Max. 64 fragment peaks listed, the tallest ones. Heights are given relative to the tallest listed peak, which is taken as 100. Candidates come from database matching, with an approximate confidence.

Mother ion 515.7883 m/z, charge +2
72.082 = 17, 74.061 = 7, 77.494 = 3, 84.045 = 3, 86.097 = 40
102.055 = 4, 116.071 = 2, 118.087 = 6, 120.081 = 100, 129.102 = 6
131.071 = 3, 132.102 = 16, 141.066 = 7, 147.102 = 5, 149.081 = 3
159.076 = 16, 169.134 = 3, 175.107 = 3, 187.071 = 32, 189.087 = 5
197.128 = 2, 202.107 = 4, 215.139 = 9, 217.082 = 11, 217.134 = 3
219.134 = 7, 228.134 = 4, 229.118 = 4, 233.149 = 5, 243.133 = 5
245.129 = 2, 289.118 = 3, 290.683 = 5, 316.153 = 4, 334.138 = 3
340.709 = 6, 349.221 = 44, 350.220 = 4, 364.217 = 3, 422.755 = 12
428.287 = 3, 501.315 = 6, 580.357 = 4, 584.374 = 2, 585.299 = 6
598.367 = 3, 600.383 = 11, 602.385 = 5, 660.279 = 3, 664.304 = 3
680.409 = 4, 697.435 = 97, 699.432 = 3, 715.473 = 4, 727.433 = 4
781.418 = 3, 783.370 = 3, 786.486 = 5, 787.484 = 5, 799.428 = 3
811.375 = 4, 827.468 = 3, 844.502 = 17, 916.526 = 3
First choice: GEFPVRVQV
Probability: 99%
Elemental formula: C47H75N13O13; Theoretical neutral mass: 1029.5607 Da; Backbone bonds with an ion: 5 of 8; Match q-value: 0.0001; From protein: YEATS domain-containing protein 2 (YEATS2, Q9ULM3); Residues: 283-291; Protein's organism: Homo sapiens
Explained peaks: 120.081 (imm(F)) | 697.435 (y6) | 349.221 (y6^2) | 187.071 (b2) | 844.502 (y7) | 72.082 (imm(V)) | 159.076 (a2) | 422.755 (y7^2) | 600.383 (y5) | 501.315 (y4) | 118.087 (y1) | 340.709 (y6-NH3^2) | 580.357 (internal PVRVQ) | 102.055 (imm(E)) | 680.409 (y6-NH3) | 228.134 (y2-H2O) | 229.118 (y2-NH3) | 84.045 (imm(E-H2O)) | 334.138 (b3) | 169.134 (internal PV-CO) | 217.134 (internal FP-CO) | 245.129 (internal FP) | 197.128 (internal PV)
Probably mixed in: SEVIGKITAL (2+, m/z 515.81): 132.102 (y1) | 217.082 (b2) | 316.153 (b3) | 602.385 (y6) | 715.473 (y7) | 727.433 (b7)

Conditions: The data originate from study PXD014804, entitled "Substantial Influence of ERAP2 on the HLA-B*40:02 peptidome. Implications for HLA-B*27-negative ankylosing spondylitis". The biological material was derived from Homo sapiens. Conditions of this sample: strain: HMy2.C1R transfected with HLA-B*40:02; material: B lymphoblastoid cells; extract: HLA class I-bound peptides (W6/32 immunoaffinity, acid elution). Protease: none. Recorded with HCD fragmentation (instrument: Q Exactive).